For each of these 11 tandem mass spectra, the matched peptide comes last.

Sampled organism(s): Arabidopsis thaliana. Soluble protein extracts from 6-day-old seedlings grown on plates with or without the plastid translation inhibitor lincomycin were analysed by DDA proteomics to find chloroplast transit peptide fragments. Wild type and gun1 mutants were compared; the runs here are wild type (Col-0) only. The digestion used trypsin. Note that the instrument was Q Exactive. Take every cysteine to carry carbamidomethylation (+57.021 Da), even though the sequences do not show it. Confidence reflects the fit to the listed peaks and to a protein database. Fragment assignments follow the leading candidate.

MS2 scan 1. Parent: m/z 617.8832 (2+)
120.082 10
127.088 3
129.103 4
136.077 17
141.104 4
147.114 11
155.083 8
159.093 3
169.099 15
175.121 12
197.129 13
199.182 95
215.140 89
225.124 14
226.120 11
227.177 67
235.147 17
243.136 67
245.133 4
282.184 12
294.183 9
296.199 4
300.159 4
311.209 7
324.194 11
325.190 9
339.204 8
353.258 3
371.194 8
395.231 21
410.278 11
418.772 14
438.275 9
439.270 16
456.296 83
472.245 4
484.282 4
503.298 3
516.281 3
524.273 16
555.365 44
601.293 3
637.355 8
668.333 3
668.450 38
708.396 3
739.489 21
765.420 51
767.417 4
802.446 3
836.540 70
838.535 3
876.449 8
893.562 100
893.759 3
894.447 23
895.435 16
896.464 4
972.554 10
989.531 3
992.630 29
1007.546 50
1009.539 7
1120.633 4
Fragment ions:
y1 +R	175.121
y4 +PAL	456.296
y5 +V	555.365
y6 +L	668.450
y7 +A	739.489
y8 +P	836.540
y8^2+	418.772
y9 +G	893.562
y10 +V	992.630
b2 +EL	243.136
y4-NH3	439.270
b2-H2O	225.124
b3-H2O	324.194
a2	215.140
int(GP-CO)	127.088
int(PA-CO)	141.104
int(GP)	155.083
int(PA)	169.099
int(VP)	197.129
int(GPA)	226.120
int(PAL)	282.184
int(VGPA)	325.190
int(GPAL)	339.204
Call: ELVGPALVPALR
Match confidence: 0.99
Elemental formula: C57H99N15O15 | Theoretical neutral mass: 1233.7445 Da | Share of listed intensity explained: 56% | Cleavages seen: 8 of 11 | Measured neutral mass: 1233.752 Da

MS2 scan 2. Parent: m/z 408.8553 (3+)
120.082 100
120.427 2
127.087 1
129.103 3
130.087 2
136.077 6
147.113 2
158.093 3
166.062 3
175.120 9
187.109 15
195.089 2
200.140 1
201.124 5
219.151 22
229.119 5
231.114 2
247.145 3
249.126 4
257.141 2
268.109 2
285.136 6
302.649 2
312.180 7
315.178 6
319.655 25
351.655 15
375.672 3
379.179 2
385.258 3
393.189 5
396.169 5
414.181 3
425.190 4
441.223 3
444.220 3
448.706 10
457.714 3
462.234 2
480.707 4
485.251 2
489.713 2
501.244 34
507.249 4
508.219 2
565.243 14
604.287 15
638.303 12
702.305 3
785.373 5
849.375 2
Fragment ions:
y1 +R	175.120
y3 +GM[Oxidation]	379.179
y4 +E	508.219
y5 +G	565.243
y6 +H	702.305
y6^2+	351.655
y7 +F	849.375
y7^2+	425.190
y8^2+ +E	489.713
b2 +FV	247.145
y1-NH3	158.093
y3-CH4SO	315.178
y4-CH4SO	444.220
y5-CH4SO	501.244
y6-CH4SO	638.303
y6-CH4SO^2+	319.655
y7-CH4SO	785.373
y7-CH4SO^2+	393.189
y8-CH4SO^2+	457.714
y8-H2O^2+	480.707
a2	219.151
int(HG)	195.089
int(VE-CO)	201.124
int(VE)	229.119
int(FH-CO)	257.141
int(FH)	285.136
int(EFH-H2O)	396.169
int(EFH)	414.181
imm F	120.082
Call: FVEFHGEGM[Oxidation]R
Match confidence: 0.99
Elemental formula: C54H77N15O16S | Theoretical neutral mass: 1223.5393 Da | Share of listed intensity explained: 76% | Cleavages seen: 7 of 9 | Protein match: Aconitate hydratase 1 (ACO1, Q42560) | Protein positions: 281-290 | Measured neutral mass: 1223.544 Da

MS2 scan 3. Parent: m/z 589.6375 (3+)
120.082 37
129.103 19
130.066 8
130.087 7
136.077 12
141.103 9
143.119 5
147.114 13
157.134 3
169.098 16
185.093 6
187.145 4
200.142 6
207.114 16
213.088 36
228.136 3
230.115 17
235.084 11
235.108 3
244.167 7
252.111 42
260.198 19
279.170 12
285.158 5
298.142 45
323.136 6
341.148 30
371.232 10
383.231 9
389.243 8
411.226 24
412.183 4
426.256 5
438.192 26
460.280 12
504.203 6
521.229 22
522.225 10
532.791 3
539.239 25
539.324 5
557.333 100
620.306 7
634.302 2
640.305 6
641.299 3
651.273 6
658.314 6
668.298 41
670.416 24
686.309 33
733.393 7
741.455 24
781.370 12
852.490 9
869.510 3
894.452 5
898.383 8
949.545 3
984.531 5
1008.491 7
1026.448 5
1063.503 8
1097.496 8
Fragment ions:
y1 +K	147.114
y2 +L	260.198
y3 +E	389.243
y4 +A	460.280
y5 +P	557.333
y5^2+	279.170
y6 +L	670.416
y7 +A	741.455
y7^2+	371.232
y8 +Q	869.510
y9 +D	984.531
b2 +NH	252.111
b3 +W	438.192
b4 +T	539.239
b5 +F	686.309
b7 +PD	898.383
b8 +Q	1026.448
b9 +A	1097.496
y1-H2O	129.103
y1-NH3	130.087
y5-H2O	539.324
y8-NH3	852.490
y8-H2O^2+	426.256
y10-NH3^2+	532.791
b2-NH3	235.084
b4-H2O	521.229
b5-H2O	668.298
a5	658.314
int(PA-CO)	141.103
int(PA)	169.098
int(PD-CO)	185.093
int(PD)	213.088
int(PAE)	298.142
int(PDQ)	341.148
int(LPAE)	411.226
int(PDQA)	412.183
imm F	120.082
Call: NHWTFPDQALPAELK
Match confidence: 0.99
Elemental formula: C82H119N21O23 | Theoretical neutral mass: 1765.8788 Da | Share of listed intensity explained: 79% | Cleavages seen: 13 of 14 | Measured neutral mass: 1765.891 Da

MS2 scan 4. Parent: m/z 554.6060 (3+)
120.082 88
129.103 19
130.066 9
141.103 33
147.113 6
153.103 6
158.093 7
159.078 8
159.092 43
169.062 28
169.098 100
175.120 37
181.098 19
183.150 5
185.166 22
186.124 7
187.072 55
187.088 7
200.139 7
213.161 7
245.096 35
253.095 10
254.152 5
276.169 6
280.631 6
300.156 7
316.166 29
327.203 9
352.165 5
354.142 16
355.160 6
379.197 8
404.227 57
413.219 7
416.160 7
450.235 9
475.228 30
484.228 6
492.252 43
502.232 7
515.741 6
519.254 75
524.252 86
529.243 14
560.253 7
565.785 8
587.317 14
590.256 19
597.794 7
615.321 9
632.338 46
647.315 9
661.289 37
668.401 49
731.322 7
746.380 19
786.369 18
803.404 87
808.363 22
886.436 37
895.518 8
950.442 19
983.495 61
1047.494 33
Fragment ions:
y1 +R	175.120
y2 +T	276.169
y3 +Q	404.227
y4 +D	519.254
y5 +I	632.338
y6 +N	746.380
y7 +G	803.404
y8 +M[Oxidation]	950.442
y9 +P	1047.494
y9^2+	524.252
b2 +EG	187.072
b3 +L	300.156
b6 +PAF	615.321
y1-NH3	158.093
y4-NH3	502.232
y7-NH3	786.369
y8-CH4SO	886.436
y9-CH4SO	983.495
y9-CH4SO^2+	492.252
y9-NH3^2+	515.741
b2-H2O	169.062
b4-H2O	379.197
b5-H2O	450.235
a2	159.078
a6	587.317
int(PA-CO)	141.103
int(PA)	169.098
int(PM[Oxidation])	245.096
int(PAF)	316.166
int(PAFP)	413.219
int(PM[Oxidation]GN)	416.160
int(PM[Oxidation]GNI)	529.243
int(PAFPM[Oxidation])	560.253
imm F	120.082
Call: EGLPAFPM[Oxidation]GNIDQTR
Match confidence: 0.99
Elemental formula: C71H112N20O24S | Theoretical neutral mass: 1660.7879 Da | Share of listed intensity explained: 73% | Cleavages seen: 11 of 14 | Protein match: Ketol-acid reductoisomerase, chloroplastic (At3g58610, Q05758) | Protein positions: 420-434 | Measured neutral mass: 1660.796 Da

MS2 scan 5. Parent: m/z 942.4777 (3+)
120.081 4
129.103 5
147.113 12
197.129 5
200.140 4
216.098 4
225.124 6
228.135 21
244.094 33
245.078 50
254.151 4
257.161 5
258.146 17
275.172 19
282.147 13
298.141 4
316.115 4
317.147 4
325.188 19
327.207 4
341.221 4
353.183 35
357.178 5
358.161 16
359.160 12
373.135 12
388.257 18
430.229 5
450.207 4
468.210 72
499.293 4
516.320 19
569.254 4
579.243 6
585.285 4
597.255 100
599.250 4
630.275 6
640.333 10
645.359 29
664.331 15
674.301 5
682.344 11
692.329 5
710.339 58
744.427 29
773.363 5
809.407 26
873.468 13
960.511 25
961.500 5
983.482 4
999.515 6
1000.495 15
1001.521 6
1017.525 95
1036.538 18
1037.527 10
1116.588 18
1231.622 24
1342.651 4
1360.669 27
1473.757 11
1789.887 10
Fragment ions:
y1 +K	147.113
y2 +Q	275.172
y3 +I	388.257
y4 +Q	516.320
y5 +E	645.359
y6 +V	744.427
y7 +E	873.468
y8 +S	960.511
y9 +G	1017.525
y10 +V	1116.588
y11 +D	1231.622
y12 +E	1360.669
y13 +L	1473.757
y16 +TTN	1789.887
b2 +[Gln->pyro-Glu]-QL	225.124
b3 +G	282.147
b4 +A	353.183
b5 +D	468.210
b6 +E	597.255
b7 +I	710.339
b8 +V	809.407
b10 +QV	1036.538
y1-H2O	129.103
y2-H2O	257.161
y2-NH3	258.146
y4-NH3	499.293
y9-H2O	999.515
y9-NH3	1000.495
y12-H2O	1342.651
b6-H2O	579.243
b7-H2O	692.329
a2	197.129
a3	254.151
a4	325.188
a7	682.344
int(VQ-CO)	200.140
int(TN)	216.098
int(VQ)	228.135
int(GAD)	244.094
int(DE)	245.078
int(ADE)	316.115
int(TTN)	317.147
int(IVQ)	341.221
int(NLE)	357.178
int(DEI)	358.161
int(DVGS)	359.160
int(GADE)	373.135
int(QVTT)	430.229
Call: [Gln->pyro-Glu]-QLGADEIVQVTTNLEDVGSEVEQIQK
Match confidence: 0.99
Elemental formula: C120H197N31O47 | Theoretical neutral mass: 2824.3978 Da | Share of listed intensity explained: 91% | Cleavages seen: 21 of 25 | Protein match: Sorbitol dehydrogenase (SDH, Q9FJ95) | Protein positions: 224-249 | Measured neutral mass: 2824.411 Da

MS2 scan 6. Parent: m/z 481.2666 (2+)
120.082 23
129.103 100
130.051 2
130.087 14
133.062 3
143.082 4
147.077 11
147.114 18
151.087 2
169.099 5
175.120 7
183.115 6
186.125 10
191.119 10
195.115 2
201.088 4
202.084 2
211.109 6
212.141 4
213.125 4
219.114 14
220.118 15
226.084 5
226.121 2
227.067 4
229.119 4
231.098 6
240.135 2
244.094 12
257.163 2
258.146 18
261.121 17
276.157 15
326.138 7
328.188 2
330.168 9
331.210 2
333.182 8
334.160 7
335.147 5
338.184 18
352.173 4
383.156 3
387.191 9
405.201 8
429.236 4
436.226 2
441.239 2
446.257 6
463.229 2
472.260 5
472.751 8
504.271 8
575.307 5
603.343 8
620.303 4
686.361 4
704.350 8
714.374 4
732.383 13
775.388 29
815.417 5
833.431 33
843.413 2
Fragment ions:
y1 +K	147.114
y2 +E	276.157
y3 +E	405.201
y4 +V	504.271
y5 +V	603.343
y6 +E	732.383
y7 +T	833.431
b7	815.417
y1-H2O	129.103
y1-NH3	130.087
y2-H2O	258.146
y3-H2O	387.191
y6-H2O	714.374
b2-H2O	212.141
b2-NH3	213.125
b4-NH3	441.239
prec-H2O^2+	472.260
prec-NH3^2+	472.751
int(EVV)	328.188
int(TEV)	330.168
int(TEVV)	429.236
Call: KTEVVEEK
Match confidence: 0.99
Elemental formula: C41H72N10O16 | Theoretical neutral mass: 960.5128 Da | Share of listed intensity explained: 49% | Cleavages seen: 7 of 7 | Protein match: Cytosolic calcium-binding protein 2 (CCaP2, O65370) | Protein positions: 114-121 | Measured neutral mass: 960.519 Da

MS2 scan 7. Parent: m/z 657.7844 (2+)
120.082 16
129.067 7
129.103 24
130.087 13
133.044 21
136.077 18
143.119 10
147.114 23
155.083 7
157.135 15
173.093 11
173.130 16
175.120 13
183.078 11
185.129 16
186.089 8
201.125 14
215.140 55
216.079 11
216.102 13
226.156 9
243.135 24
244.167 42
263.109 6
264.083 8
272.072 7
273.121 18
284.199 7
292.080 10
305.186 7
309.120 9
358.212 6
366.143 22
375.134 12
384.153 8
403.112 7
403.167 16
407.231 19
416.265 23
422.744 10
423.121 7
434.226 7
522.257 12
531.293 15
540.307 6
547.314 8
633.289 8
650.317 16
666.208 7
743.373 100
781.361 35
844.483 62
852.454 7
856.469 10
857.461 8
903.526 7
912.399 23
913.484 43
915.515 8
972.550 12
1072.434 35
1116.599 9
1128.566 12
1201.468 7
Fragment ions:
y1 +K	147.114
y2 +P	244.167
y3 +Y	407.231
y4 +D	522.257
y5 +Q	650.317
y6 +M	781.361
y7 +M	912.399
y8 +C	1072.434
y9 +E	1201.468
b2 +LE	243.135
b3 +C	403.167
y1-H2O	129.103
y1-NH3	130.087
y2-H2O	226.156
y5-NH3	633.289
a2	215.140
int(MQD)	375.134
int(CMM)	423.121
imm C(cam)	133.044
imm Y	136.077
Call: LECMMQDYPK
Match confidence: 0.99
Elemental formula: C55H87N13O18S3 | Theoretical neutral mass: 1313.5454 Da | Share of listed intensity explained: 40% | Cleavages seen: 9 of 9 | Measured neutral mass: 1313.554 Da

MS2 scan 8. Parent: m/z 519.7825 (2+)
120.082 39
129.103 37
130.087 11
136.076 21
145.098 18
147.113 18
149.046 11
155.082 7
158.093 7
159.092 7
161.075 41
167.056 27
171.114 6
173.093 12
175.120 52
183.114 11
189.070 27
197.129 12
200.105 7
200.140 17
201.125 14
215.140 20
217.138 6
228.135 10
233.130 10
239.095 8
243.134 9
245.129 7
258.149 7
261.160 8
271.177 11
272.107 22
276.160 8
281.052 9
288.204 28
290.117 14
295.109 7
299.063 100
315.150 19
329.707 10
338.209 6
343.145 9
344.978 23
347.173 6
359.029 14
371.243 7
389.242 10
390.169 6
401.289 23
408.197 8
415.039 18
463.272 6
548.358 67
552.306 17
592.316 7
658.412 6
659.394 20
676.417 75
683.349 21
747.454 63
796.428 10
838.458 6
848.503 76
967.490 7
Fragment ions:
y1 +K	147.113
y2 +E	276.160
y3 +L	389.242
y4 +Y	552.306
y5 +M	683.349
y6 +I	796.428
b2 +EL	243.134
y1-H2O	129.103
y1-NH3	130.087
y2-H2O	258.149
b3-H2O	338.209
a2	215.140
imm Y	136.076
Call: ELIMYLEK
Match confidence: 0.90
Elemental formula: C48H79N9O14S | Theoretical neutral mass: 1037.5467 Da | Share of listed intensity explained: 16% | Cleavages seen: 6 of 7 | Measured neutral mass: 1037.550 Da

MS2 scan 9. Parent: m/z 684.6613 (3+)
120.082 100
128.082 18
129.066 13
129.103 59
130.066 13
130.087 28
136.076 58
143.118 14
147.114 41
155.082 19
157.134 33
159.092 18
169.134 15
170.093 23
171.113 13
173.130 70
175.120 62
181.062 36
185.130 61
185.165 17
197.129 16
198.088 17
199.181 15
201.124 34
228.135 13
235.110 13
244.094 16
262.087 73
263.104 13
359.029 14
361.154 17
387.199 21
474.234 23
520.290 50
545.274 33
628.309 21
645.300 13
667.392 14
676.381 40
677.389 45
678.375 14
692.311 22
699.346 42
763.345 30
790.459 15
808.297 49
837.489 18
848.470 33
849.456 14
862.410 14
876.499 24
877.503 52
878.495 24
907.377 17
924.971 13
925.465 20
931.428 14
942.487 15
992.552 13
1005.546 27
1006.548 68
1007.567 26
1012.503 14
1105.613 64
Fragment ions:
y1 +R	175.120
y3 +PD	387.199
y4 +S	474.234
y5 +A	545.274
y6 +M[Oxidation]	692.311
y7 +A	763.345
y8 +V	862.410
b2 +AL	185.130
y6-CH4SO	628.309
y7-CH4SO	699.346
a2	157.134
imm Y	136.076
Call: ALVPGCGTGYDVVAM[Oxidation]ASPDR
Match confidence: 0.90
Elemental formula: C86H138N24O30S2 | Theoretical neutral mass: 2050.9452 Da | Share of listed intensity explained: 23% | Cleavages seen: 8 of 19 | Measured neutral mass: 2050.962 Da

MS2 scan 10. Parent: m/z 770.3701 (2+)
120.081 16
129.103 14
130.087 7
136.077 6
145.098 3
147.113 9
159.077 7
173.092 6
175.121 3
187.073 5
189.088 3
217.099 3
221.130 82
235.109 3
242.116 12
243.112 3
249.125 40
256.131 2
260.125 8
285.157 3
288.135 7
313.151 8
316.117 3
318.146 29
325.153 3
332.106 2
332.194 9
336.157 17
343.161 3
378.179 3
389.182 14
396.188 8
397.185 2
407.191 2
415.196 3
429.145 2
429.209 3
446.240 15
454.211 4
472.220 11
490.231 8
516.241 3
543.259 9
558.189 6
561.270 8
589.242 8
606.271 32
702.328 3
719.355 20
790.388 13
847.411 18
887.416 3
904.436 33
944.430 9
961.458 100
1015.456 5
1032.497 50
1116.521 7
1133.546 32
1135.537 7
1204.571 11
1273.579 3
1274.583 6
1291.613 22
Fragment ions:
y1 +K	147.113
y3 +GQ	332.194
y4 +N	446.240
y5 +C	606.271
y6 +L	719.355
y7 +A	790.388
y8 +G	847.411
y9 +G	904.436
y10 +G	961.458
y11 +A	1032.497
y12 +T	1133.546
y13 +A	1204.571
y14 +S	1291.613
b2 +TF	249.125
b3 +S	336.157
b4 +A	407.191
y1-H2O	129.103
y1-NH3	130.087
y4-NH3	429.209
y5-NH3	589.242
y6-NH3	702.328
y9-NH3	887.416
y10-NH3	944.430
y11-NH3	1015.456
y12-NH3	1116.521
y14-NH3	1274.583
b3-H2O	318.146
b4-H2O	389.182
b5-H2O	490.231
b6-H2O	561.270
a2	221.130
int(AT-CO)	145.098
int(SA)	159.077
int(AT)	173.092
int(FS-H2O)	217.099
int(FS)	235.109
int(SAT-H2O)	242.116
int(AGGG)	243.112
int(SAT)	260.125
int(CNG)	332.106
imm F	120.081
Call: TFSATAGGGALCNGQK
Match confidence: 0.99
Elemental formula: C63H102N20O23S | Theoretical neutral mass: 1538.7147 Da | Share of listed intensity explained: 87% | Cleavages seen: 13 of 15 | Measured neutral mass: 1538.726 Da

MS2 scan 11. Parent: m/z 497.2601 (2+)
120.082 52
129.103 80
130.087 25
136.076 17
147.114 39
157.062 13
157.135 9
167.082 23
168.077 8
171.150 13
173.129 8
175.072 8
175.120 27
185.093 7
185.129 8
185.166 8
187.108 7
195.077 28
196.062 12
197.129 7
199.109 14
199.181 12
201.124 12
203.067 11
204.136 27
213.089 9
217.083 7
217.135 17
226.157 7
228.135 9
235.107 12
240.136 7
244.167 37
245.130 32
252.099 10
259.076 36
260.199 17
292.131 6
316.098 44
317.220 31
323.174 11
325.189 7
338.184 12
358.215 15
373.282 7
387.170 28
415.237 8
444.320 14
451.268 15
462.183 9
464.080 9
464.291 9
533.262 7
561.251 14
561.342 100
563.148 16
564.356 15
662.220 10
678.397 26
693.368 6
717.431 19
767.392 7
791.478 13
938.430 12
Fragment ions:
y1 +K	147.114
y2 +G	204.136
y3 +L	317.220
y4 +F	464.291
y5 +P	561.342
y7 +GV	717.431
y1-H2O	129.103
y1-NH3	130.087
y2-NH3	187.108
b2-CH4SO	213.089
b2-H2O	259.076
b3-H2O	316.098
int(PFL)	358.215
int(PFLG)	415.237
imm F	120.082
Call: EM[Oxidation]GVPFLGK
Match confidence: 0.99
Elemental formula: C45H72N10O13S | Theoretical neutral mass: 992.5001 Da | Share of listed intensity explained: 44% | Cleavages seen: 6 of 8 | Protein match: Cytosolic Fe-S cluster assembly factor NBP35 (NBP35, Q8H1Q2) | Protein positions: 297-305 | Measured neutral mass: 992.506 Da